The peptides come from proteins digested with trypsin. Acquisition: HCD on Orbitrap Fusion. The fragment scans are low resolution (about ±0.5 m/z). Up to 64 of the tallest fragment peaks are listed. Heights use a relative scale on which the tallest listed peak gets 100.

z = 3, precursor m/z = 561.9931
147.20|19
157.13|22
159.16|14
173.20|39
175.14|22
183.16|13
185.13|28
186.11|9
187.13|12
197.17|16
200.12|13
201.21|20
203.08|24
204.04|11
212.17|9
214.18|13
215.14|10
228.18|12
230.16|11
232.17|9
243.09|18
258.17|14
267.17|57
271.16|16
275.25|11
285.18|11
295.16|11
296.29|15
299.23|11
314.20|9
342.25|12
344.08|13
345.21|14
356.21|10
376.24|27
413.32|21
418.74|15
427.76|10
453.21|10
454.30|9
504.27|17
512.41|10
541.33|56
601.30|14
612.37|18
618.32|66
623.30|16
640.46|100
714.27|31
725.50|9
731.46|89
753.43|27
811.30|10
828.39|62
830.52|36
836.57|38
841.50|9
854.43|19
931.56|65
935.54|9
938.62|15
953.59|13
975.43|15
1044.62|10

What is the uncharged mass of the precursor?
Neutral mass = 3 × (m/z − 1.00728) = 1682.957 Da.

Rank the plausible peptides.
1. KNVAQVLTVINQTQK - 99%

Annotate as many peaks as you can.
147.20 y1 | 275.25 y2 | 376.24 y3 | 504.27 y4 | 618.32 y5 | 731.46 y6 | 830.52 y7 | 931.56 y8 | 1044.62 y9 | 243.09 b2 | 342.25 b3 | 413.32 b4 | 541.33 b5 | 271.16 b5^2+ | 640.46 b6 | 753.43 b7 | 854.43 b8 | 427.76 b8^2+ | 953.59 b9 | 258.17 y2-NH3 | 601.30 y5-NH3 | 836.57 b8-H2O | 314.20 a3 | 612.37 a6

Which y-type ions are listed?
y1, y2, y3, y4, y5, y6, y7, y8 and y9.

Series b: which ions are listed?
b2, b3, b4, b5, b6, b7, b8 and b9.

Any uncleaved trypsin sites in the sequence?
Missed sites: 1, after K1.